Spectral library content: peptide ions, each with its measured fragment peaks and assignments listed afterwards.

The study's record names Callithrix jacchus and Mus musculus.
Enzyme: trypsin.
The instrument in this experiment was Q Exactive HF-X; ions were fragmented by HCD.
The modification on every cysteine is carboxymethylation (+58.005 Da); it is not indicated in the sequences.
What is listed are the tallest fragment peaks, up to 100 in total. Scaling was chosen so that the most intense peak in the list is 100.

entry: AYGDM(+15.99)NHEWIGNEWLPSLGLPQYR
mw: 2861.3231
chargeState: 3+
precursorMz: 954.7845
idx	mz	Abundance [%]	label
1	201.12	4
2	215.14	4
3	240.10	8
4	258.11	3
5	259.09	22
6	293.11	10
7	301.10	16
8	327.13	18
9	338.18	13	y2
10	345.14	12
11	375.16	4
12	403.16	13
13	412.13	4
14	420.19	4
15	421.17	5
16	430.14	64
17	466.18	5
18	474.28	4
19	485.25	14
20	515.24	4
21	515.79	10	y9^2
22	525.22	6
23	532.20	6
24	543.23	57
25	546.27	5	y4-NH3
26	563.29	20	y4
27	564.32	4
28	596.25	6
29	598.34	9
30	610.23	4
31	614.27	80
32	660.27	6
33	676.38	4	y5
34	678.28	6
35	685.30	69
36	712.27	4
37	724.27	7
38	726.40	7
39	729.29	4
40	733.40	20	y6
41	767.30	5	b13^2
42	775.30	7
43	793.31	12
44	798.39	27
45	821.26	6
46	822.27	6
47	839.30	13
48	839.48	7
49	842.40	5
50	846.49	6
51	859.45	4
52	888.38	12
53	897.46	10
54	906.40	23
55	933.52	9	y8
56	934.32	5	b8
57	941.46	6
58	952.38	23
59	987.45	13
60	1000.57	4
61	1005.46	23
62	1007.48	5
63	1007.99	7
64	1014.37	5
65	1030.57	100	y9
66	1045.52	4
67	1051.45	21
68	1071.52	9
69	1085.55	5
70	1086.55	9
71	1087.55	10
72	1100.54	10
73	1101.02	4
74	1113.45	4
75	1118.55	14
76	1120.40	6
77	1125.59	4
78	1143.65	10	y10
79	1157.60	3
80	1164.54	15
81	1171.57	8
82	1189.59	12
83	1196.61	4
84	1209.10	6
85	1209.57	36
86	1233.49	9	b10
87	1235.57	14
88	1242.62	8
89	1246.55	5
90	1247.56	14
91	1248.56	20
92	1260.62	13
93	1306.61	15
94	1358.61	5
95	1359.59	6
96	1375.61	6
97	1376.61	9
98	1411.71	5
99	1533.60	8	b13
100	1832.76	4	b15
//
Estimated probability: 0.98

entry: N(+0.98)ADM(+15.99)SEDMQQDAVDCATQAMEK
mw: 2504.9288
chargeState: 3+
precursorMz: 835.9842
idx	mz	Abundance [%]	label
1	173.09	9
2	173.13	10
3	175.12	8
4	177.10	21
5	185.13	35
6	187.07	8	b2
7	199.11	12
8	201.12	7
9	205.10	8
10	215.14	11
11	228.13	37
12	240.13	9
13	244.09	20
14	245.16	9
15	248.16	26
16	258.14	11	y2-H2O
17	260.13	9
18	273.16	9
19	274.12	8
20	286.18	15
21	288.04	8
22	292.13	11
23	297.16	9
24	306.05	16
25	347.20	15
26	355.12	10
27	386.01	24
28	393.21	11
29	407.20	14	y3
30	410.24	9
31	449.13	13	b4
32	449.71	8
33	478.23	18	y4
34	500.05	13
35	500.23	7
36	506.25	12
37	510.29	17
38	547.77	7
39	550.27	7
40	555.78	11
41	567.27	8
42	580.01	13
43	590.29	8
44	595.28	8
45	599.30	8
46	606.30	13
47	650.31	12
48	651.30	8
49	665.20	9	b6
50	685.34	9
51	694.34	22
52	707.34	22	y6
53	721.34	14
54	736.39	7
55	748.34	8
56	749.40	7
57	763.39	14
58	764.39	18
59	778.38	18	y7
60	780.23	34	b7
61	807.43	10
62	818.41	9
63	825.46	8
64	847.41	8
65	893.27	7	b8-H2O
66	898.41	7
67	911.27	14	b8
68	922.47	7
69	929.47	15
70	929.97	25
71	939.39	22	y8
72	948.50	9
73	965.00	17
74	965.49	34
75	999.46	8
76	1011.49	14
77	1022.04	8
78	1026.52	15
79	1035.54	11
80	1036.57	11
81	1039.33	14	b9
82	1054.42	64	y9
83	1059.58	57
84	1065.55	18
85	1093.55	42
86	1094.55	94
87	1095.56	100
88	1110.56	19
89	1153.48	24	y10
90	1168.10	9
91	1172.67	8
92	1189.59	13
93	1207.64	9
94	1208.64	12
95	1224.52	9	y11
96	1268.63	8
97	1290.63	8
98	1339.55	8	y12
99	1345.69	8
100	1387.69	28
//
Estimated probability: 0.98